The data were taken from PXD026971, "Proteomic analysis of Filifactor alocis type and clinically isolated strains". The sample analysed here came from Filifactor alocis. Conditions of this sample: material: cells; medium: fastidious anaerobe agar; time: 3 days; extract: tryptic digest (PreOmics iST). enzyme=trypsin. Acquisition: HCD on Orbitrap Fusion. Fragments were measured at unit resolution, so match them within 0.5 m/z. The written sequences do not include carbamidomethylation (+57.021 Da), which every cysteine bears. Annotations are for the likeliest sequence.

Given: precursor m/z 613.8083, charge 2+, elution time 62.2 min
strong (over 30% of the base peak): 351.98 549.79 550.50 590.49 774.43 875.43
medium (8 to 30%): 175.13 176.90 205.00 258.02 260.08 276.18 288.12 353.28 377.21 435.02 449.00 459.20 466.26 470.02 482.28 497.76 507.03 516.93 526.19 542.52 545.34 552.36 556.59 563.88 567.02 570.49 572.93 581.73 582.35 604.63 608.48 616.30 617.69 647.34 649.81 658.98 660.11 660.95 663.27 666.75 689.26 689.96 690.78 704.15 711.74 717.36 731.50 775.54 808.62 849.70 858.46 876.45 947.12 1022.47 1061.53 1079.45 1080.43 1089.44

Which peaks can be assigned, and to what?
176.90 a2 | 205.00 b2 | 276.18 y2 | 351.98 b3 | 377.21 y3 | 435.02 b4-H2O | 604.63 precursor-H2O++ | 717.36 y6 | 774.43 y7 | 775.54 y7 iso1 | 858.46 y8-NH3 | 875.43 y8 | 876.45 y8 iso1 | 1022.47 y9 | 1061.53 y10-H2O | 1079.45 y10

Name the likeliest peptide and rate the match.
M[Oxidation]GFTGNLLTEK
Est. probability: 0.99

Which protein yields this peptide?
2-oxoglutarate reductase (pdxB, D6GSV7), residues 129 to 139.

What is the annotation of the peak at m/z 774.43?
m/z 774.43 is labelled y7, which refers to the last 7 residues (GNLLTEK), charge 1+.